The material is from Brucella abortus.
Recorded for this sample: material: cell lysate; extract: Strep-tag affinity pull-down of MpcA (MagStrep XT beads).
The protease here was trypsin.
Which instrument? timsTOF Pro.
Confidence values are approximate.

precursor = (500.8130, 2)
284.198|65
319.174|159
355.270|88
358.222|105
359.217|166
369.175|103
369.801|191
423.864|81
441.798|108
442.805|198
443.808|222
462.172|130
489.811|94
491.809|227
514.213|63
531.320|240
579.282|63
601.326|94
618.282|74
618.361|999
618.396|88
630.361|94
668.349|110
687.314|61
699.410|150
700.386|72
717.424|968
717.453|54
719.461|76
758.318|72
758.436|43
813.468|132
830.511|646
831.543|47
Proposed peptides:
* GIIVSEVKR (very high)
Elemental formula: C44H81N13O13 | Precursor error: +3.8 ppm | Intensity explained: 58% | Protein: D-3-phosphoglycerate dehydrogenase (serA-1, Q57BJ5) | Taxon: Brucella abortus
Peak assignments:
y4: 531.320
y5: 618.361
y6: 717.424
y6(2+): 359.217
y7: 830.511
b3: 284.198
y5-17: 601.326
y6-18: 699.410
precursor-18(2+): 491.809